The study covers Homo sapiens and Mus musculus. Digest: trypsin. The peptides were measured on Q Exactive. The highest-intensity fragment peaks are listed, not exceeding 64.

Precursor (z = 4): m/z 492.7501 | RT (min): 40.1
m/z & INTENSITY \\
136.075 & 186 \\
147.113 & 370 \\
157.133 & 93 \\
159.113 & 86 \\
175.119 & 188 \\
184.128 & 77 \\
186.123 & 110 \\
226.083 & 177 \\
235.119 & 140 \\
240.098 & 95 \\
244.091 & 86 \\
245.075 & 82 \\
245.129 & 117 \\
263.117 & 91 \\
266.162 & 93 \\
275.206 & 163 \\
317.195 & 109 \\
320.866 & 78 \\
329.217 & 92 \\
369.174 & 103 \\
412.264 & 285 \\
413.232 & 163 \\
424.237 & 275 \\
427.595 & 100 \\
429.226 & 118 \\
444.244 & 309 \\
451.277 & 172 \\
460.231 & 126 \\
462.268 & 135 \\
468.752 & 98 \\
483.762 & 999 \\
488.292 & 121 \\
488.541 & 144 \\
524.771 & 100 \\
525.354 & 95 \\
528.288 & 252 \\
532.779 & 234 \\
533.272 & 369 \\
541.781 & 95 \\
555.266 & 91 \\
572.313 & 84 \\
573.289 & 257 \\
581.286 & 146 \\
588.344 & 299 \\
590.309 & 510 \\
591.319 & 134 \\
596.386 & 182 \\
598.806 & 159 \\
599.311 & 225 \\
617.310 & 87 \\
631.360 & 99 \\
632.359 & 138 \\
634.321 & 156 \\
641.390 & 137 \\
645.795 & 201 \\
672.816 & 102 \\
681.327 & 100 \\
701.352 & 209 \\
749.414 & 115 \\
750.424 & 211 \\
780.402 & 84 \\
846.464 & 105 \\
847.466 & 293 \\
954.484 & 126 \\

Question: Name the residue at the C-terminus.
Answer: Lysine, written K.

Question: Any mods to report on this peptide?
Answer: No modifications to list.

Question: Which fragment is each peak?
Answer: y1 147.113, y2 275.206, b3 329.217, y3 412.264, y7++ 413.232, b4 444.244, y8-H2O++ 468.752, y4 525.354, y9-H2O++ 532.779, y9-NH3++ 533.272, y9++ 541.781, b5 573.289, y5 596.386, y10++ 598.806, y10++ iso1 599.311, y11++ 634.321, b6 701.352, y8 954.484

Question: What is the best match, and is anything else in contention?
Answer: {"KSLDEQANQENDALHKK": 0.99}

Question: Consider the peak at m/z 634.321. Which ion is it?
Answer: At m/z 634.321 the ion is y11++, which denotes the last 11 residues (ANQENDALHKK), charge 2+.

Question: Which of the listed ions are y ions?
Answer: y1, y2, y3, y4, y5, y7, y8, y9, y10 and y11.

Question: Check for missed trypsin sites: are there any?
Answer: 2, namely after K1 and K16.

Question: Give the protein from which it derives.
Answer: GTP-binding protein 10 (GTPBP10, A4D1E9, Homo sapiens), residues 341 to 357.